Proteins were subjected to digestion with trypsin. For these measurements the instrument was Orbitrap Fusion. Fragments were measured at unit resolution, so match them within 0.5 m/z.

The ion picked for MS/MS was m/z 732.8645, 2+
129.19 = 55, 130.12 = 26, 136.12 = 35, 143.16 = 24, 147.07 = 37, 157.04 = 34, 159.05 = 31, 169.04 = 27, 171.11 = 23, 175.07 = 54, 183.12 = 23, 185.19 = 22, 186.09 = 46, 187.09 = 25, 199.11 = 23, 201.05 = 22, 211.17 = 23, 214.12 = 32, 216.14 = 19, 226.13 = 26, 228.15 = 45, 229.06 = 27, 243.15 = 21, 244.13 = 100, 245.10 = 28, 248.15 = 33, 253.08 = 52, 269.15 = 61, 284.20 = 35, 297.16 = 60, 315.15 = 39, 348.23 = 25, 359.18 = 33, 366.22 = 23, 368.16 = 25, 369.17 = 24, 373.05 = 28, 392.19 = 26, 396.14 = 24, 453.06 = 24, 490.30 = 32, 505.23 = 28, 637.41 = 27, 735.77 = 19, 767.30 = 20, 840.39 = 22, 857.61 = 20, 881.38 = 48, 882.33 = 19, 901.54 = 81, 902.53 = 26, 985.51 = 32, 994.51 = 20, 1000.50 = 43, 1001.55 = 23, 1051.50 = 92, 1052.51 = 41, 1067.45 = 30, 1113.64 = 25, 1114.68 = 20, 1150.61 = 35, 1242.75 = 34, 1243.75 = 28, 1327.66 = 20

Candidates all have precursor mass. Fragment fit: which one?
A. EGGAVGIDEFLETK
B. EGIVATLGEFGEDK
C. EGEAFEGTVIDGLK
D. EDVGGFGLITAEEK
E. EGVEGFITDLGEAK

A
The b and y ions that match come to 11 for A, 2 for B, 3 for C, 2 for D and 2 for E.

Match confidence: very high
Fragment ions: y1-H2O (129.19), y1 (147.07), a2 (159.05), b2-H2O (169.04), b2 (187.09), a3 (216.14), b3-H2O (226.13), b3 (244.13), y2 (248.15), b4-H2O (297.16), b4 (315.15), b5-H2O (396.14), b6-H2O (453.06), y4 (490.30), y5 (637.41), y7 (881.38), y7 iso1 (882.33), y8 (994.51), y9 (1051.50), y9 iso1 (1052.51), y10 (1150.61)